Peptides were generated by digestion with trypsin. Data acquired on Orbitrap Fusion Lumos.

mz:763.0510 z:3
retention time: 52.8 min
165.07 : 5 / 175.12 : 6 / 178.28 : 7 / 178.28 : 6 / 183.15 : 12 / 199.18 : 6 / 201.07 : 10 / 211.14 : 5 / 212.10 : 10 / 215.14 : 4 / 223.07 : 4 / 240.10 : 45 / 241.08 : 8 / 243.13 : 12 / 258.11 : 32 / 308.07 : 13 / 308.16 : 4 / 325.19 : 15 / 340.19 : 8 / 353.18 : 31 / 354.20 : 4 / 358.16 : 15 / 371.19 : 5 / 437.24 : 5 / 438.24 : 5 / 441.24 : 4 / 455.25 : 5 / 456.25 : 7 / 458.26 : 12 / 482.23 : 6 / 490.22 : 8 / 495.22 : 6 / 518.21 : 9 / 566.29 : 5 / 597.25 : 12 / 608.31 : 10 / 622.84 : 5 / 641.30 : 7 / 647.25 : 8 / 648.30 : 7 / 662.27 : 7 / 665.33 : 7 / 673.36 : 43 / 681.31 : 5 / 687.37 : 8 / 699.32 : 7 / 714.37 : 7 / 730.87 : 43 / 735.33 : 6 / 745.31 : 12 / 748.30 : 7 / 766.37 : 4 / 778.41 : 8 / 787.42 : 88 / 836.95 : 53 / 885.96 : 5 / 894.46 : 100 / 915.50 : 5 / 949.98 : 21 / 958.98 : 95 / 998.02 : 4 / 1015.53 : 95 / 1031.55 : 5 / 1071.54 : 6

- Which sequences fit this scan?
  EQLEDVLDTLTDREENVLR
Estimated confidence: 0.99
Not ruled out: nothing close

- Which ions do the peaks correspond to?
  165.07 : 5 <?> / 175.12 : 6 <y1> / 178.28 : 7 <?> / 178.28 : 6 <?> / 183.15 : 12 <?> / 199.18 : 6 <?> / 201.07 : 10 <?> / 211.14 : 5 <?> / 212.10 : 10 <?> / 215.14 : 4 <int TL> / 223.07 : 4 <?> / 240.10 : 45 <b2-H2O> / 241.08 : 8 <b2-NH3> / 243.13 : 12 <int LE> / 258.11 : 32 <b2> / 308.07 : 13 <?> / 308.16 : 4 <?> / 325.19 : 15 <?> / 340.19 : 8 <?> / 353.18 : 31 <b3-H2O> / 354.20 : 4 <?> / 358.16 : 15 <int LED> / 371.19 : 5 <b3> / 437.24 : 5 <?> / 438.24 : 5 <?> / 441.24 : 4 <?> / 455.25 : 5 <?> / 456.25 : 7 <?> / 458.26 : 12 <y7++> / 482.23 : 6 <b4-H2O> / 490.22 : 8 <?> / 495.22 : 6 <?> / 518.21 : 9 <?> / 566.29 : 5 <y9++> / 597.25 : 12 <b5-H2O> / 608.31 : 10 <?> / 622.84 : 5 <y10++> / 641.30 : 7 <?> / 647.25 : 8 <?> / 648.30 : 7 <?> / 662.27 : 7 <?> / 665.33 : 7 <?> / 673.36 : 43 <y11++> / 681.31 : 5 <?> / 687.37 : 8 <?> / 699.32 : 7 <?> / 714.37 : 7 <?> / 730.87 : 43 <y12++> / 735.33 : 6 <?> / 745.31 : 12 <?> / 748.30 : 7 <?> / 766.37 : 4 <?> / 778.41 : 8 <y13-H2O++> / 787.42 : 88 <y13++> / 836.95 : 53 <y14++> / 885.96 : 5 <y15-NH3++> / 894.46 : 100 <y15++> / 915.50 : 5 <y7> / 949.98 : 21 <y16-H2O++> / 958.98 : 95 <y16++> / 998.02 : 4 <?> / 1015.53 : 95 <y17++> / 1031.55 : 5 <?> / 1071.54 : 6 <?>

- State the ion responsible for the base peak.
  It is y15++ at m/z 894.46: the last 15 residues (DVLDTLTDREENVLR), charge 2+.

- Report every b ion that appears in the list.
  b2 and b3.

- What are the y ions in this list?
  y1, y7, y9, y10, y11, y12, y13, y14, y15, y16 and y17.